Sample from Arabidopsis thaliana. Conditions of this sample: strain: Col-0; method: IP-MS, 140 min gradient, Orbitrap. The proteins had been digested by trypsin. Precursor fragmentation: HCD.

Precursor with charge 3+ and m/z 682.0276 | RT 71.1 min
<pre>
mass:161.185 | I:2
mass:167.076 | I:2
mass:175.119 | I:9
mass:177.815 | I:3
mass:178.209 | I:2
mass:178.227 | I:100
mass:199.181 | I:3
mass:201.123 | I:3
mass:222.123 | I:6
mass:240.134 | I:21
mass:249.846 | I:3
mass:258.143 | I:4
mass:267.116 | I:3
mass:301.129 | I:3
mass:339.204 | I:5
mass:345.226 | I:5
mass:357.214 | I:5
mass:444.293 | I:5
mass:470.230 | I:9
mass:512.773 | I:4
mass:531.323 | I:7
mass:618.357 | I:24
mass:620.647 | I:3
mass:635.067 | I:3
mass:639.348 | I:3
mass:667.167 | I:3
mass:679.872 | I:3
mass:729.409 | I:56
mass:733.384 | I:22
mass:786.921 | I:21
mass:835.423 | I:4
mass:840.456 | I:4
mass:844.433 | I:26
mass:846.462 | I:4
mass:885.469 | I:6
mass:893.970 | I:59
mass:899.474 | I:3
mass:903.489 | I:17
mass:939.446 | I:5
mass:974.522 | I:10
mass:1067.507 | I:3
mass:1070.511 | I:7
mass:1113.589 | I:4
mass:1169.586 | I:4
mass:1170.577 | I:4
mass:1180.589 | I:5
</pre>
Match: EKVDDVRDIAGLDSSVVAR
P(correct): 0.99
Modifications: none
Monoisotopic mass: 2043.0596 Da
Bond coverage: 14 of 18
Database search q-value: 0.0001
Order not fixed by the main ion series: E1-K2, R7-I9, V17-A18
Marked peaks: 175.12 = y1; 240.13 = b2-18; 258.14 = b2; 339.20 = b3-18; 345.23 = y3; 357.21 = b3; 444.29 = y4; 470.23 = b8-18^2; 531.32 = y5; 618.36 = y6; 679.87 = y13^2; 729.41 = y14^2; 733.38 = y7; 786.92 = y15^2; 835.42 = y16-18^2; 844.43 = y16^2; 846.46 = y8; 885.47 = y9-18; 893.97 = y17^2; 903.49 = y9; 939.45 = b8-18; 974.52 = y10; 1180.59 = b11-18